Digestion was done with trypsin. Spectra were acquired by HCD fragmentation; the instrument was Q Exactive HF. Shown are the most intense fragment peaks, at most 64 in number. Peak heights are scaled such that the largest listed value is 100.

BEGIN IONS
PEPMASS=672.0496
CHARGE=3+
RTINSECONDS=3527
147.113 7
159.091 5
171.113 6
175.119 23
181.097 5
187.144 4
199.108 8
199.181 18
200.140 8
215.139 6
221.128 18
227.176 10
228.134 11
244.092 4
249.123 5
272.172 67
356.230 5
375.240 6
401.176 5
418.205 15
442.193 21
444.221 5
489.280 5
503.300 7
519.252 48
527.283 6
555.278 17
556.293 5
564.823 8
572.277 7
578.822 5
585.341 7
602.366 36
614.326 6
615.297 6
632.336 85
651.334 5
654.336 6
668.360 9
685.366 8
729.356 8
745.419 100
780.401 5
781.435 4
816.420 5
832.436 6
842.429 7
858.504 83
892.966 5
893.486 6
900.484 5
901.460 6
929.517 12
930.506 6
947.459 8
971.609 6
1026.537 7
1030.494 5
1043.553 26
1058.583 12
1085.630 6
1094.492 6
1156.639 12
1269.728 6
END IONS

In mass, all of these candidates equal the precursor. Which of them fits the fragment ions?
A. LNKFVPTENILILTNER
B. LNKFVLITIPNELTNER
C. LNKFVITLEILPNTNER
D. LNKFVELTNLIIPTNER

Option A.

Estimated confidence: almost certain
Peak annotations:
mz,ion
745.42,y6
632.34,y5
858.50,y7
519.25,y4
602.37,b5
1043.55,b9
175.12,y1
442.19,internal PTEN
199.18,internal IL-28
555.28,internal PTENI
418.21,y3
1156.64,b10
929.52,b8
228.13,b2
227.18,internal IL
668.36,internal PTENIL
200.14,a2
199.11,internal PT
503.30,b4
585.34,b5-17
614.33,y5-18
1269.73,b11
1085.63,y9
171.11,internal PT-28
215.14,internal LT
375.24,internal KFV
578.82,b10^2+
356.23,b3
489.28,internal NKFV
181.10,internal PT-18
401.18,y3-17
187.14,internal LT-28
244.09,internal EN